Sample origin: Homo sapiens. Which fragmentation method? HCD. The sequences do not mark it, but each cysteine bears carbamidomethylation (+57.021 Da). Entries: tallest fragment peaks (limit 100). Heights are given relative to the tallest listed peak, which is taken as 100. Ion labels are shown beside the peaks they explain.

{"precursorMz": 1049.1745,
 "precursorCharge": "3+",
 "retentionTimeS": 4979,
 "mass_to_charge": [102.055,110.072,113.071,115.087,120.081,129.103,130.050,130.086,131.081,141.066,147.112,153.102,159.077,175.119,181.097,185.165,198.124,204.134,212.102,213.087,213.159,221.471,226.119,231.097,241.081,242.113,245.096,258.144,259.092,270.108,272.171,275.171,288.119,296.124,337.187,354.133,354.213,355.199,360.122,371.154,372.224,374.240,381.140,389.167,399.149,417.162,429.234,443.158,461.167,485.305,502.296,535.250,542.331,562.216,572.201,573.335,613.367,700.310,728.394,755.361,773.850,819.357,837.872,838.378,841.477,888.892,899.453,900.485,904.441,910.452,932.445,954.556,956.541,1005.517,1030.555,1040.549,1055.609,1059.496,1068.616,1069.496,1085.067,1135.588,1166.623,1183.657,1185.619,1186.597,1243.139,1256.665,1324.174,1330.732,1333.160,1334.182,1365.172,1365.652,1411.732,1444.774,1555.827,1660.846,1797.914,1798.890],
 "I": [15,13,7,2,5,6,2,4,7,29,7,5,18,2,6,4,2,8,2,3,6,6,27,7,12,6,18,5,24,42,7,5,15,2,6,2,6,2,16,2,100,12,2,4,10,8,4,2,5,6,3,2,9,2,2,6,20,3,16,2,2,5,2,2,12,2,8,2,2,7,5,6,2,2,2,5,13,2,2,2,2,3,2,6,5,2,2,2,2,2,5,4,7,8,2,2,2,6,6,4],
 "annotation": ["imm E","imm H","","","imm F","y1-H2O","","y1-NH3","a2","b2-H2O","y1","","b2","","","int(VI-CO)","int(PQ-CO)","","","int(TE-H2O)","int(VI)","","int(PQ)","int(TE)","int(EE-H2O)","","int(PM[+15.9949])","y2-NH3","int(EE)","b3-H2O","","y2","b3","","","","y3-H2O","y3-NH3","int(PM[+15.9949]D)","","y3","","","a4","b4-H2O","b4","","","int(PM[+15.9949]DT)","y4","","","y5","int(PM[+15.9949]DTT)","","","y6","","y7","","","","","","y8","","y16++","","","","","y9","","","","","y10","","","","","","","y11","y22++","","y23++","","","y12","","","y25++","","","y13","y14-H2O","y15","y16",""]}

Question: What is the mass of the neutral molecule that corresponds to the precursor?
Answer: The expression (m/z − 1.00728) × 3 evaluates to 3144.502 Da.

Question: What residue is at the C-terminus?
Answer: Lysine, written K.

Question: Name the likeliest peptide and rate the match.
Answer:
- GTEEPM[+15.9949]DTTSAVIHSENFQTLLDAGLPQK (prob. 99%)

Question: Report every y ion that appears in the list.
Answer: y1, y2, y3, y4, y5, y6, y7, y8, y9, y10, y11, y12, y13, y15, y16, y22, y23 and y25.